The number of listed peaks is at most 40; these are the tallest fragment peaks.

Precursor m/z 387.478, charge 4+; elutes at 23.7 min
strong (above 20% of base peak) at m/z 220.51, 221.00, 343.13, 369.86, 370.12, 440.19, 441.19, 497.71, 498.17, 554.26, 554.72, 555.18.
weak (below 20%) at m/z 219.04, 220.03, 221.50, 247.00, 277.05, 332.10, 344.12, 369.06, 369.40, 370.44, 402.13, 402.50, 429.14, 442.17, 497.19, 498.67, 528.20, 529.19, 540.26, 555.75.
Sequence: LHRPDVYLLPPAR
Est. probability: 85%
Runners-up: another sequence or form, probability 15%
PTMs: none | Formula: C72H115N21O17 | Theoretical neutral mass: 1545.8780 Da | Intensity explained: 43% | Bond coverage: 3 of 12 | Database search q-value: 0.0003 | Termini: one end was not made by the enzyme | Residues the ladder does not order: L1-L8, P11-R13
Marked peaks:
| m/z | ion |
|---|---|
| 554.26 | b(9)^2+ |
| 440.19 | y(4) |
| 370.12 | b(9)^3+ |
| 497.71 | b(8)^2+ |
| 343.13 | y(3) |
| 402.50 | b(10)^3+ |

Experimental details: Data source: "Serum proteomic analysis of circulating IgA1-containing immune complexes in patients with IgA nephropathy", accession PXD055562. Sampled organism(s): Homo sapiens. Digestion protease: trypsin. Instrument = LTQ Orbitrap Velos; fragmentation = CID. Fragments were measured at unit resolution, so match them within 0.5 m/z.